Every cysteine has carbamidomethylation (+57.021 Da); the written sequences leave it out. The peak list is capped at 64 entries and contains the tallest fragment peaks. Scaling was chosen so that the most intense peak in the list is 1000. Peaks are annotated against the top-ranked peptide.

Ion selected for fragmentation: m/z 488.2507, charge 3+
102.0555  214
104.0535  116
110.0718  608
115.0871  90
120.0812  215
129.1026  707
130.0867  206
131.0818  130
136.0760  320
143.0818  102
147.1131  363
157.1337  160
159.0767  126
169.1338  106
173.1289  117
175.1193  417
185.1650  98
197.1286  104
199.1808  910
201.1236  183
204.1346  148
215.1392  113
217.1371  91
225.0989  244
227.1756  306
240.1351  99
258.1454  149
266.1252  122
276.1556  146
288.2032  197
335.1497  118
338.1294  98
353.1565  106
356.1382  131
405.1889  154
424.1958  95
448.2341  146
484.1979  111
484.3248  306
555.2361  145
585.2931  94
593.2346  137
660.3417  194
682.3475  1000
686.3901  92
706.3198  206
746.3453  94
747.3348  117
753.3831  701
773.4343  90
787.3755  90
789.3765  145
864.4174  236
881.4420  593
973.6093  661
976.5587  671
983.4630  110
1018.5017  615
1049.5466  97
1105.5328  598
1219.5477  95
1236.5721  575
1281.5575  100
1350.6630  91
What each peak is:
| m/z | ion |
|---|---|
| 104.0535 | Imm-M |
| 110.0718 | Imm-H |
| 175.1193 | y1+ |
| 199.1808 | a2+ |
| 225.0989 | internal SH |
| 227.1756 | b2+ |
| 266.1252 | internal HQ |
| 335.1497 | y2+ |
| 338.1294 | internal MSH-H2O |
| 353.1565 | internal SHQ |
| 356.1382 | internal MSH |
| 424.1958 | internal SHQA |
| 448.2341 | y3+ |
| 484.1979 | internal MSHQ |
| 585.2931 | y4+ |
| 682.3475 | y5+ |
| 753.3831 | y6+ |
| 864.4174 | y7-NH3+ |
| 881.4420 | y7+ |
| 1018.5017 | y8+ |
| 1105.5328 | y9+ |
| 1219.5477 | y10-NH3+ |
| 1236.5721 | y10+ |
Call: IIMSHQAPHLCR
Estimated confidence: firm
Formula: C62H103N21O16S2 | Precursor mass error: -2.1 ppm | Matched intensity: 51% | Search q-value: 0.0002 | Protein: Glycerol-3-phosphate dehydrogenase (Tb11.02.5280, Q384S7) | Location: 142-153 | Organism: Trypanosoma brucei | Measured neutral mass: 1461.730 Da

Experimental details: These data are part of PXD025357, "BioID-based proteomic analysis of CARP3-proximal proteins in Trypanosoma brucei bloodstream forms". Species of origin: Trypanosoma brucei. Conditions of this sample: material: cells; time: bloodstream form. Protease used: trypsin. The measurements were made on Q Exactive. The peak lists were processed by MaxQuant, which moves fragments of known charge to their 1+ m/z.